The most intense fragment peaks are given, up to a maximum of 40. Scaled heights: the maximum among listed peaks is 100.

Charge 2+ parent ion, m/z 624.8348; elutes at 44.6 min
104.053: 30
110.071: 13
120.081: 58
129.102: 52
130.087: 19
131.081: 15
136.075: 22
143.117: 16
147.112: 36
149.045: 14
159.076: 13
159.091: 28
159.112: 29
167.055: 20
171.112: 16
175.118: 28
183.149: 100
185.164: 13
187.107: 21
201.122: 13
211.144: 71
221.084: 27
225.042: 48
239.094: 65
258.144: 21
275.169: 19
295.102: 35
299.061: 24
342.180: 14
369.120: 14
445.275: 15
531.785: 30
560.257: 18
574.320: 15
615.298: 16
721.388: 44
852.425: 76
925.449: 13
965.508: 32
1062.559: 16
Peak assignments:
y1: 147.112
y2: 275.169
y4: 445.275
y5: 574.320
y6: 721.388
y7: 852.425
y8: 965.508
y9: 1062.559
y9++: 531.785
b2: 187.107
y1-H2O: 129.102
y1-NH3: 130.087
y2-NH3: 258.144
a2: 159.112
internal PLM: 342.180
imm. M: 104.053
imm. F: 120.081
Match: VSPLMFEAVQK 0.99
Mods: none
Chemical formula: C57H93N13O16S
Calculated mass: 1247.6584 Da
Precursor mass error: -2.7 ppm
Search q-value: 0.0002
Measured neutral mass: 1247.655 Da
Order not fixed by the main ion series: V1-S2, A8-V9

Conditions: The proteins underwent trypsin digestion. MS used: Q Exactive HF.